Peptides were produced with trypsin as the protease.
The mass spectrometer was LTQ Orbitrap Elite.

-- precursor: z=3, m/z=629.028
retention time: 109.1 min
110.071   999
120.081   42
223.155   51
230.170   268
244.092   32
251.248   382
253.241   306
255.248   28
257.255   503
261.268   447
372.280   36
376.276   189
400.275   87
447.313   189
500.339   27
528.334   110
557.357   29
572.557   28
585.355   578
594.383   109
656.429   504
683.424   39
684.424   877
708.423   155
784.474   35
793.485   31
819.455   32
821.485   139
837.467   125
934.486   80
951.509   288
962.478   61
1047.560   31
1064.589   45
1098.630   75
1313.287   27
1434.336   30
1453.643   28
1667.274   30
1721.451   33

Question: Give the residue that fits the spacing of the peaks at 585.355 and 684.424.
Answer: Observed difference: 99.069. Matching residue: valine (V). Residue mass: 99.068.

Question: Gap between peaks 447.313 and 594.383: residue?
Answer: Measured gap 147.070 versus residue mass 147.068: a match to phenylalanine (F).

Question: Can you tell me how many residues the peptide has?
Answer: Residue count: 13.

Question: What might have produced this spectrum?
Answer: (tmt)-GLQGVHINENFAK(tmt)
Estimated confidence: 99%

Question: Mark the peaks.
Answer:
ion	m/z
y1	376.28
y2	447.31
y3	594.38
y4	708.42
y5	837.47
y6	951.51
y7	1064.59
b2	400.28
b3	528.33
b4	585.36
b5	684.42
b6	821.49
y5-H2O	819.46
y6-NH3	934.49
y7-NH3	1047.56
a2	372.28
a3	500.34
a4	557.36
a5	656.43
a6	793.49
int(NE)	244.09
imm(H)	110.07
imm(F)	120.08
cleaved tag	230.17